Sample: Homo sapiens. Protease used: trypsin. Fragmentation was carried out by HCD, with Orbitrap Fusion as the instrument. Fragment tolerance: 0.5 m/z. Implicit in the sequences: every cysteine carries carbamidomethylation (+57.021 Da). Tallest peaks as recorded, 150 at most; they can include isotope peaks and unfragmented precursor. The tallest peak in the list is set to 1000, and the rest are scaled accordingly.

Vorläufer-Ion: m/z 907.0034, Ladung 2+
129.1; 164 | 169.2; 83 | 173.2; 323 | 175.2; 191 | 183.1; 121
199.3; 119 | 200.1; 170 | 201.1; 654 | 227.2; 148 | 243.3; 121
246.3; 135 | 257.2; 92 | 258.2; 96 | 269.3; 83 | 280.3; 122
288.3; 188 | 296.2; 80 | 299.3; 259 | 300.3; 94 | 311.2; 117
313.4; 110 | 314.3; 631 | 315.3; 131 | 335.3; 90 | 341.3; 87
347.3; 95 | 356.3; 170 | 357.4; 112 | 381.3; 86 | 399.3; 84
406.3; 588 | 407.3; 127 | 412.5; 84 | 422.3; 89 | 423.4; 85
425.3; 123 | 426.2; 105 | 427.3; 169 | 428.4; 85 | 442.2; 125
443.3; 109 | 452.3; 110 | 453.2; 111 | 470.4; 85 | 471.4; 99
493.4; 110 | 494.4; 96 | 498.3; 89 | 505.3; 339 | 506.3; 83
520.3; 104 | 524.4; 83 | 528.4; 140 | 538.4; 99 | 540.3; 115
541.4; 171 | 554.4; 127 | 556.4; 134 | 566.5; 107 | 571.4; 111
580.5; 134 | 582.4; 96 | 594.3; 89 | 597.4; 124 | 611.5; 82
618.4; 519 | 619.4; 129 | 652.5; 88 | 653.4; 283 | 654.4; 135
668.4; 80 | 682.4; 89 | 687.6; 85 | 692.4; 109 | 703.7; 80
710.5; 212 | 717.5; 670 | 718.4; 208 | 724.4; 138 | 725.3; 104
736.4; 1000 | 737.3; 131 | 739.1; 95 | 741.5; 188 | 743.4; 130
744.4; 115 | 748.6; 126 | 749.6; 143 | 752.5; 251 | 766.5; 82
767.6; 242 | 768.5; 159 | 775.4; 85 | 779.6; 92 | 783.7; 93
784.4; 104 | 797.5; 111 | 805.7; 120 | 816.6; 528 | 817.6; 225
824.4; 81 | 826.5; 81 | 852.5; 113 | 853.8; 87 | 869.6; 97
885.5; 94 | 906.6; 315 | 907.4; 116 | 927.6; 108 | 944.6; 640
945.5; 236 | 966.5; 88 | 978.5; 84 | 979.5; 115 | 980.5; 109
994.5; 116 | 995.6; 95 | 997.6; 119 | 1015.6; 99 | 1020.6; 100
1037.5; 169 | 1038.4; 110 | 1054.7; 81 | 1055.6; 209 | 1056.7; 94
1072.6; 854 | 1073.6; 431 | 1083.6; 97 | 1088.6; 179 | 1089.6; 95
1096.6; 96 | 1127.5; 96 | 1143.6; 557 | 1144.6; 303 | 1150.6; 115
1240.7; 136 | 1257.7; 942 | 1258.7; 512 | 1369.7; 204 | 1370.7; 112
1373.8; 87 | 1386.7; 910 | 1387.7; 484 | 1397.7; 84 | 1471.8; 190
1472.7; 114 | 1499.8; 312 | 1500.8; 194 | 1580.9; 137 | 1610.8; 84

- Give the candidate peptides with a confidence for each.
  {"SLLLENAQQVVLVCAR": "99%"}

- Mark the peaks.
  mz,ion
173.2,a2
175.2,y1
183.1,b2-H2O
201.1,b2
246.3,y2
296.2,b3-H2O
314.3,b3
399.3,a4
406.3,y3
407.3,y3 13C
427.3,b4
505.3,y4
506.3,y4 13C
528.4,a5
538.4,b5-H2O
556.4,b5
618.4,y5
619.4,y5 13C
652.5,b6-H2O
653.4,b6-NH3
654.4,b6-NH3 13C
717.5,y6
718.4,y6 13C
724.4,b7-NH3
741.5,b7
816.6,y7
817.6,y7 13C
869.6,b8
944.6,y8
945.5,y8 13C
997.6,b9
1055.6,y9-NH3
1056.7,y9-NH3 13C
1072.6,y9
1073.6,y9 13C
1096.6,b10
1143.6,y10
1144.6,y10 13C
1257.7,y11
1258.7,y11 13C
1369.7,y12-NH3
1370.7,y12-NH3 13C
1386.7,y12
1387.7,y12 13C
1499.8,y13
1500.8,y13 13C

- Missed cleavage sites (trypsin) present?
  No, none.

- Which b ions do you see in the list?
  b2, b3, b4, b5, b7, b8, b9 and b10.

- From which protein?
  Probable imidazolonepropionase (AMDHD1, Q96NU7), residues 6 to 21.

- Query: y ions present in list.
  y1, y2, y3, y4, y5, y6, y7, y8, y9, y10, y11, y12 and y13.